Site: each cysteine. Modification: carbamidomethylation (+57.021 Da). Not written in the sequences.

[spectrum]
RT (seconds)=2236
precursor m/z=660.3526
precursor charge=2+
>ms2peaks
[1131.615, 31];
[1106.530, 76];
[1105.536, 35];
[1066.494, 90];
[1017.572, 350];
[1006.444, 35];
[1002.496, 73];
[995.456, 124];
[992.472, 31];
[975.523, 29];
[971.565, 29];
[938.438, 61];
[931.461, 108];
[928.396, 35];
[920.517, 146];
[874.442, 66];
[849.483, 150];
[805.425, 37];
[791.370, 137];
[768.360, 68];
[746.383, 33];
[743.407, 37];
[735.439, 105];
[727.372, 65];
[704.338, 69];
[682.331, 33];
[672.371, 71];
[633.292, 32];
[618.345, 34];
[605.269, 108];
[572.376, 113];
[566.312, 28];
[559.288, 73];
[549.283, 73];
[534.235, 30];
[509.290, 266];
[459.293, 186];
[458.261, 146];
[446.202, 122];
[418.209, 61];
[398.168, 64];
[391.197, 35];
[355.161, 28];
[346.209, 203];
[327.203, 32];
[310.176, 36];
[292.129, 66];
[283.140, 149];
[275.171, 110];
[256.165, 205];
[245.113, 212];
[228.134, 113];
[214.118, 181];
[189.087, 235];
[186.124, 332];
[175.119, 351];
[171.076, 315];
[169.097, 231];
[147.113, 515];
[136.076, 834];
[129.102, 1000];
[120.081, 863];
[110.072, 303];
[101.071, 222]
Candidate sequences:
- STNPANYLLAQK: 50%
- STNPANYLIAQK: 50%
Neutral mass: 1318.691 Da
Peak identities (first sequence): 129.102 = y1-H2O | 136.076 = imm. Y | 147.113 = y1 | 1017.572 = y9 | 171.076 = b2-H2O | 509.290 = y9²⁺ | 189.087 = b2 | 101.071 = imm. Q | 346.209 = y3 | 459.293 = y4 | 849.483 = y7 | 283.140 = internal NPA | 920.517 = y8 | 446.202 = internal PANY | 572.376 = y5 | 275.171 = y2 | 735.439 = y6 | 559.288 = internal PANYL | 672.371 = internal PANYLL | 391.197 = internal NYL | 1131.615 = y10 | 566.312 = y10²⁺

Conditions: The peptides result from digestion with trypsin. The peptides were measured on Q Exactive HF.